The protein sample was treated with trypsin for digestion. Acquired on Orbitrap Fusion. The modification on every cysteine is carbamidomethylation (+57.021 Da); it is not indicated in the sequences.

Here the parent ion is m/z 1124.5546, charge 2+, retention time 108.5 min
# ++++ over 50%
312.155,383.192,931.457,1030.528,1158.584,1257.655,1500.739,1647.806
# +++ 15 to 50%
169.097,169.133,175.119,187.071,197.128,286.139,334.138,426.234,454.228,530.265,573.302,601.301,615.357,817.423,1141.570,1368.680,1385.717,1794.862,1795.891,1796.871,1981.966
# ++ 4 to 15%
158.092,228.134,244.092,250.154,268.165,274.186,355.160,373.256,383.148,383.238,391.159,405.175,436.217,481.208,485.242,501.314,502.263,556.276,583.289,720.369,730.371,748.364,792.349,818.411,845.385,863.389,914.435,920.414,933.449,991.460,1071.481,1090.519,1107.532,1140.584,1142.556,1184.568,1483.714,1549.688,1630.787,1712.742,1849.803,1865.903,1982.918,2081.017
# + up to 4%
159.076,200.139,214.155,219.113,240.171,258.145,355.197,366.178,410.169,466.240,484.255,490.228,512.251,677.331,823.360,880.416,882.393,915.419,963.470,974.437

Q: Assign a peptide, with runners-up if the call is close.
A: {"APVDAFFDQVQVNSDNQVVR": "99%"}

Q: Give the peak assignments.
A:
175.119  y1+ +R
274.186  y2+ +V
373.256  y3+ +V
501.314  y4+ +Q
615.357  y5+ +N
817.423  y7+ +SD
931.457  y8+ +N
1030.528  y9+ +V
1158.584  y10+ +Q
1257.655  y11+ +V
1385.717  y12+ +Q
1500.739  y13+ +D
1647.806  y14+ +F
1794.862  y15+ +F
1865.903  y16+ +A
933.449  y16++
169.097  b2+ +AP
268.165  b3+ +V
383.192  b4+ +D
454.228  b5+ +A
601.301  b6+ +F
748.364  b7+ +F
863.389  b8+ +D
991.460  b9+ +Q
1090.519  b10+ +V
158.092  y1-NH3+
914.435  y8-NH3+
1140.584  y10-H2O+
1368.680  y12-NH3+
1483.714  y13-NH3+
1630.787  y14-NH3+
250.154  b3-H2O+
436.217  b5-H2O+
583.289  b6-H2O+
845.385  b8-H2O+
240.171  a3+
355.197  a4+
426.234  a5+
573.302  a6+
720.369  a7+
159.076  internal-DA-CO
169.133  internal-PV-CO
187.071  internal-DA
197.128  internal-PV
200.139  internal-QV-CO
219.113  internal-AF
228.134  internal-QV
244.092  internal-DQ
286.139  internal-VDA
312.155  internal-PVD
334.138  internal-DAF
366.178  internal-AFF
391.159  internal-FDQ
410.169  internal-FFD
481.208  internal-DAFF
490.228  internal-FDQV
677.331  internal-PVDAFF

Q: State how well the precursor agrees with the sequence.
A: Using the theoretical m/z of 1124.5533, one obtains an error of +1.2 ppm.